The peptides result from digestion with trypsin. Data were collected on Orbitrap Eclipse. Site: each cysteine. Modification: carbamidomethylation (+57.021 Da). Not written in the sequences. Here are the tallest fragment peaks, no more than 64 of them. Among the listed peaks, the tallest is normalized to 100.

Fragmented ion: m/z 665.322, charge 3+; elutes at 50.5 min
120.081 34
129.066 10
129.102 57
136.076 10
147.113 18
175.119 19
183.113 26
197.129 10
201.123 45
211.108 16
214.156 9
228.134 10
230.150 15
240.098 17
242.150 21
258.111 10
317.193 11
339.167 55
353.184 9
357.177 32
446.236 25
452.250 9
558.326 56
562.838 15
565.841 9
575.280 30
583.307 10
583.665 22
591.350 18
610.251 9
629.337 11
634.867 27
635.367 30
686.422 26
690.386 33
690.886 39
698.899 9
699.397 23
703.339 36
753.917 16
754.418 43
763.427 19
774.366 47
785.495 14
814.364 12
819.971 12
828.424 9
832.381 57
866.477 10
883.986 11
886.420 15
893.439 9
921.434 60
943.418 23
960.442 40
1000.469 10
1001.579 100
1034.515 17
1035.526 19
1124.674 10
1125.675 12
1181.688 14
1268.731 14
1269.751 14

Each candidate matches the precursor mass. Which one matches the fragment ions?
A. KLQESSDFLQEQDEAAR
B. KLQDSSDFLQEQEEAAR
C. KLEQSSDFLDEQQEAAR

B, sequence KLQDSSDFLQEQEEAAR.

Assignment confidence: 99%
Peak identities: [(175.119, "y_1"), (317.193, "y_3"), (446.236, "y_4"), (575.280, "y_5"), (703.339, "y_6"), (832.381, "y_7"), (960.442, "y_8"), (774.366, "b_7"), (921.434, "b_8"), (1034.515, "b_9"), (814.364, "y_7-18"), (943.418, "y_8-17"), (893.439, "a_8"), (357.177, "LQD internal"), (120.081, "imm. F"), (1035.526, "b_9+i")]